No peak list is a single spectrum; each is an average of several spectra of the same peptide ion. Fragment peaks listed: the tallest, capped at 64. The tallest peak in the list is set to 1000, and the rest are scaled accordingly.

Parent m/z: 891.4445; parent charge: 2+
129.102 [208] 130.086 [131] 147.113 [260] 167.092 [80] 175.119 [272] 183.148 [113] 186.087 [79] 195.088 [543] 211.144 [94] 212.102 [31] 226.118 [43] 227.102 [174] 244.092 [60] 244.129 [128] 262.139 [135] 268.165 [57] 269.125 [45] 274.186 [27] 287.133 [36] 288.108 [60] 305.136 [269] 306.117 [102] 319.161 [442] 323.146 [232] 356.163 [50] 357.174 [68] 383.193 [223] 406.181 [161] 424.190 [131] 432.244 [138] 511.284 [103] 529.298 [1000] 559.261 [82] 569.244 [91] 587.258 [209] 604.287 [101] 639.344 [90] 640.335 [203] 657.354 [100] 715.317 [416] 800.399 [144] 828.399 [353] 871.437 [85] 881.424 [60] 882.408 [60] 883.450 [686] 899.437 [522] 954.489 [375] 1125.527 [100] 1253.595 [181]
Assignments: y(1) 147.113, y(2) 262.139, y(3) 319.161, y(4) 432.244, y(5) 529.298, y(6) 657.354, y(8) 883.450, y(9) 954.489, b(2) 195.088, b(3) 323.146, b(4) 424.190, b(5) 587.258, b(6) 715.317, b(7) 828.399, b(8) 899.437, b(10) 1125.527, b(11) 1253.595, y(1)-18 129.102, y(1)-17 130.086, y(2)-18 244.129, y(5)-18 511.284, y(6)-18 639.344, y(6)-17 640.335, b(3)-18 305.136, b(3)-17 306.117, b(4)-18 406.181, b(5)-18 569.244, b(8)-18 881.424, a(2) 167.092, a(5) 559.261, a(7) 800.399, a(8) 871.437, internal-PL-28 183.148, internal-GQ 186.087, internal-PL 211.144, internal-QP 226.118, internal-PE 227.102, internal-PLG 268.165, internal-GQT-18 269.125, internal-GQT 287.133, internal-PLGD 383.193
Best match: HGQTYQIAPEQPLGDK
Certainty: confident
Formula: C78H120N22O26
Calculated monoisotopic mass: 1780.8744 Da
Protein: Intermembrane phospholipid transport system binding protein MlaC (mlaC, P0ADV7)
Protein's organism: Escherichia coli

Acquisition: Sample source (organism): Escherichia coli. Fragmentation technique: HCD.